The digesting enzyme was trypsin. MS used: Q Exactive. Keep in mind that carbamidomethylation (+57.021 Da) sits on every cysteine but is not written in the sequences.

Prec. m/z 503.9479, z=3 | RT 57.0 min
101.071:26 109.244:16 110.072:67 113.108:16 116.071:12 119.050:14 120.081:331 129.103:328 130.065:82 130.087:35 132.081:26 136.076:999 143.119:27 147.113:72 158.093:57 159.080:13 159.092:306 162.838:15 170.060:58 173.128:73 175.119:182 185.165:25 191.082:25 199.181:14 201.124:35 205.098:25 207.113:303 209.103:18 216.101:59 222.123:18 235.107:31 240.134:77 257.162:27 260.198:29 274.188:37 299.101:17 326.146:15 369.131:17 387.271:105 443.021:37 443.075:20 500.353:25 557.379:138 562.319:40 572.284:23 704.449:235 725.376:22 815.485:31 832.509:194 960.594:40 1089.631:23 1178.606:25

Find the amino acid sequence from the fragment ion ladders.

The precursor has m/z 503.9479 and charge 3+, which gives a neutral mass of 1508.822 Da.

y ladder, read from the C-terminal end, beginning with water plus a proton (19.018):
y1 175.119: +156.101 = R
y2 274.188: +99.069 = V
y3 387.271: +113.083 = L/I
y4 500.353: +113.082 = L/I
y5 557.379: +57.026 = G
y6 704.449: +147.070 = F
y7 832.509: +128.060 = Q
y8 960.594: +128.085 = K
y9 1089.631: +129.037 = E
Gap between the last y ion and the whole peptide (MH+): 420.20 = a gap of unknown composition

That gives [420.20 Da]EKQFGLLVR; these steps do not settle the rest. L is written for L/I.

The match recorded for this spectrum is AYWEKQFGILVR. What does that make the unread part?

The gap of 420.20 is AYW, calculated 420.180.
Total: 1508.814 Da calculated, 1508.822 Da from the precursor.

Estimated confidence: very strong, 99%
Identified fragments:
136.076,imm(Y)
120.081,imm(F)
159.092,imm(W)
207.113,a2
704.449,y6
832.509,y7
175.119,y1
557.379,y5
387.271,y3
158.093,y1-NH3
960.594,y8
274.188,y2
815.485,y7-NH3
235.107,b2
257.162,y2-NH3
101.071,imm(Q)
205.098,int FG
500.353,y4
572.284,int WEKQ
1089.631,y9